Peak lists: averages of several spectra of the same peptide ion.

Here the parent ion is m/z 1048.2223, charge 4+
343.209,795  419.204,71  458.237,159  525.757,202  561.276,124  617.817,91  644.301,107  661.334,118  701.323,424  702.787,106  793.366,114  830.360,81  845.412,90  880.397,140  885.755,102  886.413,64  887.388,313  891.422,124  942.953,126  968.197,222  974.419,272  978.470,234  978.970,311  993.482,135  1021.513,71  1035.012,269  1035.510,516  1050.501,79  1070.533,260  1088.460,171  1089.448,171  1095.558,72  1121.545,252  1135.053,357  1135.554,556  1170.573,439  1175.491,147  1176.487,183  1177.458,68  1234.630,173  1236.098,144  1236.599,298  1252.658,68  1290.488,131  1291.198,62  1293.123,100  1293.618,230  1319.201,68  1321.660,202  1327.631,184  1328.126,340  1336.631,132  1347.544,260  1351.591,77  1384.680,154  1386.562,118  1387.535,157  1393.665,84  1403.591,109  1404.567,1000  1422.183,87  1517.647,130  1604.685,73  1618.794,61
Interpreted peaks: 343.209 (y3), 458.237 (y4), 644.301 (y6), 701.323 (y7), 830.360 (y8), 887.388 (y9), 974.419 (y10), 1088.460 (y11), 1175.491 (y12), 1347.544 (y14), 1404.567 (y15), 702.787 (y15^2), 1517.647 (y16), 1604.685 (y17), 419.204 (b3), 793.366 (b7), 880.397 (b8), 993.482 (b9), 1050.501 (b10), 525.757 (b10^2), 1121.545 (b11), 561.276 (b11^2), 1234.630 (b12), 617.817 (b12^2), 1321.660 (b13), 661.334 (b13^2), 1618.794 (b16), 942.953 (b18^2), 978.470 (b19^2), 1035.012 (b20^2), 1070.533 (b21^2), 1135.053 (b22^2), 1170.573 (b23^2), 1236.098 (b24^2), 1293.618 (b25^2), 1393.665 (b27^2), 1422.183 (b28^2), 1387.535 (y15-NH3), 1328.126 (b26-H2O^2), 978.970 (b19^2+i), 1035.510 (b20^2+i), 1089.448 (y11+i), 1135.554 (b22^2+i), 1176.487 (y12+i), 1236.599 (b24^2+i)
Likeliest peptide: RFDTAAMSIGALSPEAHEALAEAMN(deam)SIGGN(deam)SNSGEGGEDPAR - toss-up; RFDTAAMSIGALSPEAHEALAEAMN(deam)SIGGNSN(deam)SGEGGEDPAR - toss-up
Taxon: Escherichia coli

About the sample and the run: Species: Escherichia coli. Fragmented by HCD.